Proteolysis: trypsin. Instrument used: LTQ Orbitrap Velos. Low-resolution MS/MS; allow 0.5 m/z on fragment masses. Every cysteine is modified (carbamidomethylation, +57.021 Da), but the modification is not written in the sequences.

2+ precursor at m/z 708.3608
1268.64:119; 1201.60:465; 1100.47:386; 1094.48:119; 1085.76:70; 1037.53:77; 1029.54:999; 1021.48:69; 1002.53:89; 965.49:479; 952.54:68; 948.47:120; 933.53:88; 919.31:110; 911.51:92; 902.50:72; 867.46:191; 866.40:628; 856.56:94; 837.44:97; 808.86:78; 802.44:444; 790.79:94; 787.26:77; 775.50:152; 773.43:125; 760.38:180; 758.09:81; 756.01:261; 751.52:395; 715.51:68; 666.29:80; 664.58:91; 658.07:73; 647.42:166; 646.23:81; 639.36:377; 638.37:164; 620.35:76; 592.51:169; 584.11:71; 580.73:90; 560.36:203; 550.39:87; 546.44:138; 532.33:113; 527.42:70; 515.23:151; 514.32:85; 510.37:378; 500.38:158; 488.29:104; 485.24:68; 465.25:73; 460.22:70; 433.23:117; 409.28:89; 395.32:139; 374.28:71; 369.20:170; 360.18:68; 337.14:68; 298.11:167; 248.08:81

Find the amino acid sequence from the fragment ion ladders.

Precursor m/z = 708.3608, charge = 2+, neutral mass = 1414.707 Da.

y series read C-terminus first; origin at water plus a proton (19.018):
y2 248.08: +229.06 = perhaps D + N, or K/Q + T (order unknown)
y3 395.32: +147.24 = F
y4 510.37: +115.05 = D
y5 638.37: +128.00 = K/Q
y6 751.52: +113.15 = L/I
y7 866.40: +114.88 = D
y8 1029.54: +163.14 = Y
y9 1100.47: +70.93 = A
y10 1201.60: +101.13 = T
Last y ion to MH+: 214.11 = perhaps D + V, or L/I + T (order unknown)

b fragments, read from the N-terminus, starting with one proton (1.007):
b 550.39: +549.38 = an unresolved gap
b 1021.48: +471.09 = an unresolved gap
What remains between the final b ion and the whole peptide (MH+, less water)? 376.22 = an unresolved gap

Putting the steps together: [gap 214.11]TAYDL(K/Q)DF[gap 229.06]. This is not a full sequence. Mass does not tell L from I, so L stands for either.

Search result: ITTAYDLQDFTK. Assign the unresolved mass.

IT accounts for the 214.11 gap (calc. 214.132).
TK accounts for the 229.06 gap (calc. 229.143).
Total: 1414.698 Da calculated, 1414.707 Da from the precursor.

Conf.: confident
Fragment annotation: 248.08 -> y2, 298.11 -> b3-H2O, 369.20 -> b4-H2O, 395.32 -> y3, 510.37 -> y4, 515.23 -> y8++, 532.33 -> b5-H2O, 550.39 -> b5, 620.35 -> y5-H2O, 638.37 -> y5, 647.42 -> b6-H2O, 751.52 -> y6, 760.38 -> b7-H2O, 866.40 -> y7, 867.46 -> y7 iso1, 1021.48 -> b9, 1029.54 -> y8, 1100.47 -> y9, 1201.60 -> y10